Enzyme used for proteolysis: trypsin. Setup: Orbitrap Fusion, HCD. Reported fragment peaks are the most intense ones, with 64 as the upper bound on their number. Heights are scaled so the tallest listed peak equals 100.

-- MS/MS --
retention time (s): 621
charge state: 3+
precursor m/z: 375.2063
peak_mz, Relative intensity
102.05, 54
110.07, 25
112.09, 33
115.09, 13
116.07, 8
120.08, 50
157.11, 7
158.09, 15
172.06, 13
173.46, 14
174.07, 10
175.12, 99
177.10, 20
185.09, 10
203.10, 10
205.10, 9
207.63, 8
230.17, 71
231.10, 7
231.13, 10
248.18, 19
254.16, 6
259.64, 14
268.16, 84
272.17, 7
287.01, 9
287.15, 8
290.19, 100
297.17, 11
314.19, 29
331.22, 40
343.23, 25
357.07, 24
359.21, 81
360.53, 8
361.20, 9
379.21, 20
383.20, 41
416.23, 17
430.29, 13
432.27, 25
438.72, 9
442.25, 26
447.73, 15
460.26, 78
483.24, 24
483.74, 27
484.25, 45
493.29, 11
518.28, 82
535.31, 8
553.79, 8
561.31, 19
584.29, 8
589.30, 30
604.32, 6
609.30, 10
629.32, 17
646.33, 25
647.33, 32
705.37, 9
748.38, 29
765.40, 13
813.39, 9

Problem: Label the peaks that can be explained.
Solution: 102.05 -> E immonium; 112.09 -> R-NH3 immonium; 120.08 -> F immonium; 157.11 -> y1-H2O; 158.09 -> y1-NH3; 175.12 -> y1; 177.10 -> internal GF-CO; 203.10 -> internal TE-CO; 205.10 -> internal GF; 230.17 -> tag ion; 231.10 -> internal TE; 231.13 -> y3-NH3 2+; 259.64 -> y4-NH3 2+; 268.16 -> y4 2+; 314.19 -> y2-NH3; 331.22 -> y2; 359.21 -> b1; 361.20 -> internal GFR; 383.20 -> y6 2+; 432.27 -> a2; 442.25 -> b2-H2O; 460.26 -> b2; 518.28 -> y4-NH3; 535.31 -> y4; 561.31 -> a3; 589.30 -> b3; 646.33 -> b4; 647.33 -> y5-NH3; 748.38 -> y6-NH3; 765.40 -> y6

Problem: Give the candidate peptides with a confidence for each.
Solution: [+229.1629]-ETEGFRR [0.99]

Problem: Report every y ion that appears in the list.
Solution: y1, y2, y4 and y6.

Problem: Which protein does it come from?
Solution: Procollagen-lysine,2-oxoglutarate 5-dioxygenase 1 (PLOD1, Q02809), residues 37 to 43.